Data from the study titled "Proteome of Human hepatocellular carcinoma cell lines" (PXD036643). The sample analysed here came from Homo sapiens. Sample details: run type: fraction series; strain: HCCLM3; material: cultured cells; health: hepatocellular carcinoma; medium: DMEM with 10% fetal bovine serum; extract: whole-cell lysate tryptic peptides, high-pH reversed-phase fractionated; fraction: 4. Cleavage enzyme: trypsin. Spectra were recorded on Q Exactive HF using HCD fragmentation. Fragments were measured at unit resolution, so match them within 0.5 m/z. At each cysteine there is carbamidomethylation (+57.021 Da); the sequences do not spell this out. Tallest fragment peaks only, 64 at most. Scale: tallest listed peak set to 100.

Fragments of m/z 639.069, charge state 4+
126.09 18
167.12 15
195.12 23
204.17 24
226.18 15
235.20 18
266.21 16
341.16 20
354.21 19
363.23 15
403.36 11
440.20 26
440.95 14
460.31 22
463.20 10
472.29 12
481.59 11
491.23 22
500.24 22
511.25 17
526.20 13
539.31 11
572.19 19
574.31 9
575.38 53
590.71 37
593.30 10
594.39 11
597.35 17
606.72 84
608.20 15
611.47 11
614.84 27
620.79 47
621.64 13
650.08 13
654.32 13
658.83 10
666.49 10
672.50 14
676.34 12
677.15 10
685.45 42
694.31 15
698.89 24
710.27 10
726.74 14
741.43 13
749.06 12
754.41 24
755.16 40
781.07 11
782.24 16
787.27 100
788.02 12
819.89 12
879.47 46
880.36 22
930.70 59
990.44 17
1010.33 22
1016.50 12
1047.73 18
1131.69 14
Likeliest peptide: PPPPAPHPQQHPQQHPQNQAHGK - very strong, 99%
Monoisotopic mass: 2552.2534 Da | Matched intensity: 41% | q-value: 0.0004 | Taxon: Homo sapiens | Observed mass: 2552.247 Da | Specificity: one end was not made by the enzyme
Peak assignments:
| m/z | ion |
|---|---|
| 204.17 | y2 |
| 341.16 | y3 |
| 654.32 | y6 |
| 879.47 | y8 |
| 1016.50 | y9 |
| 685.45 | y12++ |
| 930.70 | y16++ |
| 620.79 | y16+++ |
| 1047.73 | y18++ |
| 1131.69 | y20++ |
| 755.16 | y20+++ |
| 787.27 | y21+++ |
| 195.12 | b2 |
| 460.31 | b5 |
| 694.31 | b7 |
| 593.30 | b11++ |
| 539.31 | b6-H2O |
| 676.34 | b7-H2O |
| 167.12 | a2 |
| 880.36 | y8 isotope |